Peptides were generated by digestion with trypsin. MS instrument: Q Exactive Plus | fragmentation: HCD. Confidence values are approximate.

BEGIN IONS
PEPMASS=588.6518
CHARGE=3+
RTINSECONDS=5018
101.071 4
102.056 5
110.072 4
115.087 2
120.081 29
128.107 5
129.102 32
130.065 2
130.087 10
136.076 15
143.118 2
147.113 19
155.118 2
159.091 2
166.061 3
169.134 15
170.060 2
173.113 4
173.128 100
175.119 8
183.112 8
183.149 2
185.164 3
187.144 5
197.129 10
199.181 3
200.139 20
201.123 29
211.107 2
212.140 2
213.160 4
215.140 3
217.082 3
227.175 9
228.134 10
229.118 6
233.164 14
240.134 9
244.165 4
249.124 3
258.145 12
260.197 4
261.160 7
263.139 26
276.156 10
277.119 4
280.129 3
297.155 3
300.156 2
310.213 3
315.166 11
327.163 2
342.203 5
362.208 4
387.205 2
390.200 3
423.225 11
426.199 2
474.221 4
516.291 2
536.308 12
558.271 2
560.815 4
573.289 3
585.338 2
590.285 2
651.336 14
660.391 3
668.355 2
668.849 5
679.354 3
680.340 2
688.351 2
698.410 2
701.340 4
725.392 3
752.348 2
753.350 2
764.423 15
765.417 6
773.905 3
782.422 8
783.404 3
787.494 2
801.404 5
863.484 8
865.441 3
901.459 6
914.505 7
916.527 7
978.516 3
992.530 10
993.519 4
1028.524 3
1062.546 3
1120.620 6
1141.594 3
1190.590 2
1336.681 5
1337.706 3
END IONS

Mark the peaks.
102.06 (imm E), 120.08 (imm F), 129.10 (y1-H2O), 130.09 (y1-NH3), 147.11 (y1), 173.13 (a2), 183.11 (b2-H2O), 185.16 (VL-CO internal), 200.14 (LN-CO internal), 201.12 (b2), 211.11 (EV-H2O internal), 213.16 (VL internal), 217.08 (SE internal), 228.13 (LN internal), 229.12 (EV internal), 233.16 (LF-CO internal), 249.12 (FE-CO internal), 258.15 (y2-H2O), 261.16 (LF internal), 276.16 (y2), 277.12 (FE internal), 297.16 (b3-H2O), 315.17 (b3), 342.20 (EVL internal), 390.20 (LFE internal), 423.23 (y3), 474.22 (SEKE internal), 536.31 (y4), 560.82 (y9²⁺), 651.34 (y5), 668.85 (y11²⁺), 725.39 (y12²⁺), 764.42 (y6), 773.91 (y13-NH3²⁺), 782.42 (y13²⁺), 863.48 (y7), 901.46 (b8), 992.53 (y8), 1120.62 (y9), 1336.68 (y11)

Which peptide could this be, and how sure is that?
1) SLNLSEKEVLDLFEK, probability 0.99

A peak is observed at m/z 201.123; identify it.
m/z 201.123 is due to b2, that is, the first 2 residues (SL), charge 1+.